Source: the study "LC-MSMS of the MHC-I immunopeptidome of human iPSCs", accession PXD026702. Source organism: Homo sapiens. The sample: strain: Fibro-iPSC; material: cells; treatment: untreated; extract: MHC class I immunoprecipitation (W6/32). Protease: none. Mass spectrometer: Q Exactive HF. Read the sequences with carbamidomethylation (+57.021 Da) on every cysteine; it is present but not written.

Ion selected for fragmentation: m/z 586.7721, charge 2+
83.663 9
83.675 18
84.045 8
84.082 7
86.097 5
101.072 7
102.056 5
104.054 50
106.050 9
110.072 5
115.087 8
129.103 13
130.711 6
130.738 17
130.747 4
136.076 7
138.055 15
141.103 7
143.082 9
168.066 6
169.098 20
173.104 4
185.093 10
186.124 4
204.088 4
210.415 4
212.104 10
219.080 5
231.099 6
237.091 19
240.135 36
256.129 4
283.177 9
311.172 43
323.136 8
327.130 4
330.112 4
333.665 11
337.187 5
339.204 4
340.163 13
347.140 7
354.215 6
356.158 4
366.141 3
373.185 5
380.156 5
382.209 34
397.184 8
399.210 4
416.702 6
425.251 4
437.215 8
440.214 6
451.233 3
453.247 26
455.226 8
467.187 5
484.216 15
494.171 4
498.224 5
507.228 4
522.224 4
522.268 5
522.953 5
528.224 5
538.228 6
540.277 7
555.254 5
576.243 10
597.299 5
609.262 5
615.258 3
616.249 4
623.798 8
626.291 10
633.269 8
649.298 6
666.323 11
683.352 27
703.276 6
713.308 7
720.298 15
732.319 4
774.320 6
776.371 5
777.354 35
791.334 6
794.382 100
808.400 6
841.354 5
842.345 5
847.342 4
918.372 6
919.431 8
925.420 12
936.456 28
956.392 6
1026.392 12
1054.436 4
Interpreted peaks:
84.045 → imm Q-NH3
101.072 → imm Q
104.054 → imm M
106.050 → y1
115.087 → a2
143.082 → b2
219.080 → y2-H2O
237.091 → y2
240.135 → b3
283.177 → a4
311.172 → b4
340.163 → internal PNQ
347.140 → y3-H2O
354.215 → a5
356.158 → internal SGPN
382.209 → b5
397.184 → internal GPNQ
425.251 → a6
453.247 → b6
455.226 → internal PAAASG
522.268 → b7-H2O
540.277 → b7
576.243 → y5
597.299 → b8
615.258 → y6-H2O
616.249 → y6-NH3
633.269 → y6
703.276 → y7-NH3
720.298 → y7
774.320 → y8-NH3
791.334 → y8
808.400 → b10
919.431 → b11-NH3
936.456 → b11
Assignment: AAPAAASGPNQMS
ID confidence: high, 99%
Not ruled out: none in contention
PTMs: none
Theoretical neutral mass: 1171.5292 Da
Precursor error: +0.4 ppm
Intensity explained: 42%
Cleavages seen: 10 of 12
Protein's organism: Homo sapiens
Order not shown by the fragments: P9-N10